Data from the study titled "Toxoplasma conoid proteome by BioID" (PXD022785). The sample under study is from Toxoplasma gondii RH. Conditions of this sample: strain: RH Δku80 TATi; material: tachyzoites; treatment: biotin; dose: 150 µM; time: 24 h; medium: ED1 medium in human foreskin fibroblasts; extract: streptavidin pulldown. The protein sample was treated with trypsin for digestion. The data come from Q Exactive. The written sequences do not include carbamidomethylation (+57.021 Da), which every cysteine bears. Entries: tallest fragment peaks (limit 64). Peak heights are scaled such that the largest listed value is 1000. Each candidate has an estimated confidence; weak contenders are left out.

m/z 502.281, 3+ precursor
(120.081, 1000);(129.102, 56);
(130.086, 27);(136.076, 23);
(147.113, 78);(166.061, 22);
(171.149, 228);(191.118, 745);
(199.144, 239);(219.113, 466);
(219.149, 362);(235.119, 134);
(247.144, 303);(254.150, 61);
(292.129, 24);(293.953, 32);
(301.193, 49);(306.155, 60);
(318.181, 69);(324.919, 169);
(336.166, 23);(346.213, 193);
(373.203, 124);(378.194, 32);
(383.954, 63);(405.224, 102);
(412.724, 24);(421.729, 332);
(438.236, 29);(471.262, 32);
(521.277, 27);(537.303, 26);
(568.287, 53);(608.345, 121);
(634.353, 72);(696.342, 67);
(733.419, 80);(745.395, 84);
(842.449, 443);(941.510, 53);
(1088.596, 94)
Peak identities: y1 (147.113) | y3 (438.236) | y4 (537.303) | y5 (608.345) | y6 (745.395) | y6++ (373.203) | y7 (842.449) | y7++ (421.729) | y8 (941.510) | y8++ (471.262) | y9 (1088.596) | b2 (219.113) | b3 (318.181) | y1-H2O (129.102) | y1-NH3 (130.086) | a2 (191.118) | int. VV-CO (171.149) | int. VV (199.144) | int. FV-CO (219.149) | int. PH (235.119) | int. FV (247.144) | int. YQ (292.129) | int. PHA (306.155) | int. FVV (346.213) | int. VPHA (405.224) | int. PHAVY (568.287) | int. PHAVYQ (696.342) | F immonium (120.081) | Y immonium (136.076)
Assignment: AFVVFVPHAVYQK (0.99)
Matched intensity: 90%; Bond coverage: 10 of 12; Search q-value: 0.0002; Protein match: 40S ribosomal protein S7 (BN1205_092410, B9PNL1); Residues: 62-74